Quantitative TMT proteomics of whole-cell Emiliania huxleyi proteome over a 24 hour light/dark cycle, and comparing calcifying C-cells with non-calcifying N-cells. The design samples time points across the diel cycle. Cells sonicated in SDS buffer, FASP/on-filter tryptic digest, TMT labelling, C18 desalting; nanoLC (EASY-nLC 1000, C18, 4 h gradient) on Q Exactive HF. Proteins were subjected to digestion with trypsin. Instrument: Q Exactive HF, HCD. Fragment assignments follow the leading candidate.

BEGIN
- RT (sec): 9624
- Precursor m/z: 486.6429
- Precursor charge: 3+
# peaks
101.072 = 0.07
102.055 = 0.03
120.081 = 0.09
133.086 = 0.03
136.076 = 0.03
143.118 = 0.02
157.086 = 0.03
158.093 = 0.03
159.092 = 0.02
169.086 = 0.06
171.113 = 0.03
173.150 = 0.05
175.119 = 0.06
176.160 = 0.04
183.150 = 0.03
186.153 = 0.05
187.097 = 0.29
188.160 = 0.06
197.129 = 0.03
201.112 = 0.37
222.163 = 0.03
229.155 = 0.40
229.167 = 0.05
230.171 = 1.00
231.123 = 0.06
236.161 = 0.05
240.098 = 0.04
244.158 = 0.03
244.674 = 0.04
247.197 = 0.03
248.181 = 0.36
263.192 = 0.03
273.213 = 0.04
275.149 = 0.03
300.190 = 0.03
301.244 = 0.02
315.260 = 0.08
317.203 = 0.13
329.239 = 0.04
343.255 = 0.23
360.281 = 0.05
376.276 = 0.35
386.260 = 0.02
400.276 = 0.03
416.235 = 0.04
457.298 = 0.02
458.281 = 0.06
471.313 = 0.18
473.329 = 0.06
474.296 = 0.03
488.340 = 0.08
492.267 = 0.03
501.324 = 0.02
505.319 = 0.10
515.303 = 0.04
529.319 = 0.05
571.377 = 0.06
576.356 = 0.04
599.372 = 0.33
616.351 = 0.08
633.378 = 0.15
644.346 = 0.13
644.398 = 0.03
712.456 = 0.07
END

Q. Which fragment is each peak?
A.
- immonium Q, 101.072
- immonium E, 102.055
- cleaved tag, 230.171
- y2-H2O^2, 244.158
- a1, 315.260
- b1, 343.255
- y1, 376.276
- b2, 471.313
- y2, 505.319
- a3, 571.377
- y3, 576.356
- b3, 599.372
- y4-NH3, 616.351
- y4, 633.378
- b4, 712.456

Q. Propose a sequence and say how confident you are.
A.
- (tmt)-IQQLLGAEK(tmt), near certain, 99%

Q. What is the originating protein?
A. NAD-dependent epimerase/dehydratase domain-containing protein (EMIHUDRAFT_317489, R1FL12), residues 43 to 51.